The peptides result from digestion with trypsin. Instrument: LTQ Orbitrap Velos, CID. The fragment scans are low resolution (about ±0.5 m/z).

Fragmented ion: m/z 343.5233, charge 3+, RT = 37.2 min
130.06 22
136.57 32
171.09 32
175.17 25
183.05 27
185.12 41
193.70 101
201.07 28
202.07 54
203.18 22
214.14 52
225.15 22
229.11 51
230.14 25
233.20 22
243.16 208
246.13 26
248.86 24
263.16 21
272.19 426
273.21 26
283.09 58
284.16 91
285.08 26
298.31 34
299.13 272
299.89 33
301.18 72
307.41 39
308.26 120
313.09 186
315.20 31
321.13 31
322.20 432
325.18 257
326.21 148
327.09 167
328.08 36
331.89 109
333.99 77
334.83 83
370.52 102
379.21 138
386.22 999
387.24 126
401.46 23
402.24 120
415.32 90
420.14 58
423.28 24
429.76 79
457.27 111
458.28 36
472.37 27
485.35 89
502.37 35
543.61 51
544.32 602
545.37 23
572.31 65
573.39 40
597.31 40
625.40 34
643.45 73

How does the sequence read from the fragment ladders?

The precursor at m/z 343.5233, charge 3+, has a neutral mass of 1027.548 Da.

From a start of water plus a proton (19.018), the y ions read from the C-terminal end:
y1 175.17: +156.15 = R
y2 272.19: +97.02 = P
y3 386.22: +114.03 = N
y4 485.35: +99.13 = V
From the end of the y ladder to the whole peptide (MH+): 543.21 = an unresolved gap

b series, read from the N-terminus, starting from a proton (1.007):
b2 171.09: +170.08 = a mass that would fit A + V, or G + L/I
b3 284.16: +113.07 = L/I
b4 415.32: +131.16 = M
b5 544.32: +129.00 = E
b6 643.45: +99.13 = V
Spacing between the final b ion and MH+ minus water: 367.09 = an unresolved gap

Combined: <gap 170.08>LMEVNPR. These steps give only the mass of each gap. Mass does not tell L from I, so L stands for either.

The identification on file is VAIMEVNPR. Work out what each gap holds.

Gap 170.08 -> VA (170.106)
Whole peptide: calculated 1027.548 Da, measured 1027.548.

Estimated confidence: 0.99
Identified fragments:
- y1, 175.17
- y2, 272.19
- y3, 386.22
- y3^2, 193.70
- y4, 485.35
- y4^2, 243.16
- y7^2, 429.76
- b2, 171.09
- b3, 284.16
- b4, 415.32
- b5, 544.32
- b6, 643.45
- b6^2, 322.20
- b7^2, 379.21
- y3 iso1, 387.24
- b5 iso1, 545.37